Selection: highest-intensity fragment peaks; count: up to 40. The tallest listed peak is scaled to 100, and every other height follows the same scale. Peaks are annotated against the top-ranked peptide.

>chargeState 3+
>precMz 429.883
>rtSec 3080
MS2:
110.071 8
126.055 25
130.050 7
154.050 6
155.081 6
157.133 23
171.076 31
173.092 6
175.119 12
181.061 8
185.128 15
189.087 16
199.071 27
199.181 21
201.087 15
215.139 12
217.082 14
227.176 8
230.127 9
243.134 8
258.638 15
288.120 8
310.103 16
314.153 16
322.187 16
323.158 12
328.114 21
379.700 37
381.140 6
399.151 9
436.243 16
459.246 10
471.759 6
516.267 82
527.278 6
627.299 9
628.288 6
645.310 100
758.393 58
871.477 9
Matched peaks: {"175.119": "y1", "322.187": "y2", "459.246": "y3", "230.127": "y3++", "516.267": "y4", "258.638": "y4++", "645.310": "y5", "323.158": "y5++", "758.393": "y6", "379.700": "y6++", "871.477": "y7", "436.243": "y7++", "471.759": "y8++", "217.082": "b2", "627.299": "y5-H2O", "628.288": "y5-NH3", "314.153": "y5-H2O++", "527.278": "y9-H2O++", "199.071": "b2-H2O", "328.114": "b3-H2O", "399.151": "b4-H2O", "189.087": "a2", "157.133": "internal AL-CO", "173.092": "internal EA-CO", "185.128": "internal AL", "199.181": "internal LL-CO", "201.087": "internal EA", "215.139": "internal LE-CO", "227.176": "internal LL", "243.134": "internal LE", "288.120": "internal SEA", "110.071": "immonium H"}
Best match: ESEALLEGHFR
Certainty: 99%
Chemical formula: C56H86N16O19
Calculated monoisotopic mass: 1286.6255 Da
Explained intensity: 86%
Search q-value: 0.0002
Neutral mass: 1286.627 Da
Order not shown by the fragments: E1-S2

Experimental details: The peptides result from digestion with trypsin. For these measurements the instrument was Orbitrap Exploris 480 and fragmentation was done by HCD.